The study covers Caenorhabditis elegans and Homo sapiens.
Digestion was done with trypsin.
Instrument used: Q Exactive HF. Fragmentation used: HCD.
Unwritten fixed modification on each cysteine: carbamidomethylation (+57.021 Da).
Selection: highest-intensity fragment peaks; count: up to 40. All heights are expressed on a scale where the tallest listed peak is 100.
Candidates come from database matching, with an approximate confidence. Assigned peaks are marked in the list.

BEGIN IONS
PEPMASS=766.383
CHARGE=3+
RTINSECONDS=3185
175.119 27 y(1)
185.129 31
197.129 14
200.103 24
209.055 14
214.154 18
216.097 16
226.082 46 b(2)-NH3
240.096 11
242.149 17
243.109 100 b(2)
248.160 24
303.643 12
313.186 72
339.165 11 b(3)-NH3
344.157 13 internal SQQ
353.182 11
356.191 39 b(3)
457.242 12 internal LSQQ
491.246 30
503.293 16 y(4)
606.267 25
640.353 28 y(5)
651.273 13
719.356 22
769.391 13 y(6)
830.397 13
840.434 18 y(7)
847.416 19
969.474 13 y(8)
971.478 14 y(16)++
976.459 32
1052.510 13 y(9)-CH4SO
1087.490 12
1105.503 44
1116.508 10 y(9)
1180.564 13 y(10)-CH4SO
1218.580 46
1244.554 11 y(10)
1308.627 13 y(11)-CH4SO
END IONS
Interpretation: NQILSQQLQQM[Oxidation]EAEHNTLR [near certain]
Formula: C94H157N31O34S; Matched intensity: 44%; Protein's organism: Homo sapiens; Measured neutral mass: 2296.127 Da; Order not shown by the fragments: N1-Q2, L4-Q9, N16-L18
Probably co-isolated: IAQLEEQLDNETK (2+), giving 185.129 (b(2)) | 248.160 (y(2)) | 313.186 (b(3)) | 491.246 (y(4)) | 719.356 (y(6)) | 847.416 (y(7)) | 976.459 (y(8)) | 1105.503 (y(9)) | 1218.580 (y(10))